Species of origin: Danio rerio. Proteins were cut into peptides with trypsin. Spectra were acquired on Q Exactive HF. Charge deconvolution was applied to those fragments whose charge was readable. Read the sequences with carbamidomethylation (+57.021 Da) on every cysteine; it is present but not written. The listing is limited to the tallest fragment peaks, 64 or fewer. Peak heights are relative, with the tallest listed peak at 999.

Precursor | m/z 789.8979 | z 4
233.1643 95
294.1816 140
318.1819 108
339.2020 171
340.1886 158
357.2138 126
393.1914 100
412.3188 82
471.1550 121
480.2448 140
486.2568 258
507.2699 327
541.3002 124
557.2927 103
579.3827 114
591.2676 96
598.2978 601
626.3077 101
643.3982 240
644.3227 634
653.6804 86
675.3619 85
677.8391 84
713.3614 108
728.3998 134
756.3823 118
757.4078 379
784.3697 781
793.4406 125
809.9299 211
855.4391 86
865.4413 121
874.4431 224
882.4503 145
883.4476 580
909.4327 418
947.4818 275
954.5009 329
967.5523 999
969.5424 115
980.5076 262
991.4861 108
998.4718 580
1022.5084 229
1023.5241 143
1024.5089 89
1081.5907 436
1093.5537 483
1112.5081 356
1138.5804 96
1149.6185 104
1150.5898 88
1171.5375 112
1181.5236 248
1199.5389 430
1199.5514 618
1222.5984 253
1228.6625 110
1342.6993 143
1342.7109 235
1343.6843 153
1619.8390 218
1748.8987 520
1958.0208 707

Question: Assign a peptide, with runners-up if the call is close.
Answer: RPDTQWVDNSPIEYLNFNPLLHGQFR [very strong]

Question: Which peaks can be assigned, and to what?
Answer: 967.5523 [y8+], 784.3697 [b6+], 1958.0208 [y16+], 644.3227 [y5+], 598.2978 [b5+], 883.4476 [b7+], 998.4718 [b8+], 1081.5907 [y9+], 1199.5389 [b10+], 757.4078 [y6+], 1112.5081 [b9+], 507.2699 [y4+], 1181.5236 [b10-H2O+], 874.4431 [y14++], 809.9299 [y13++], 340.1886 [int. PIE], 1342.6993 [y11+], 728.3998 [y12++], 541.3002 [y9++], 865.4413 [b7-H2O+], 756.3823 [a6+], 1228.6625 [y10+], 591.2676 [b10-H2O++]

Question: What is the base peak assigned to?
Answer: The m/z 967.5523 peak is y8+, meaning the last 8 residues (PLLHGQFR), charge 1+.

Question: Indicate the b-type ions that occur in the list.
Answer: b5, b6, b7, b8, b9 and b10.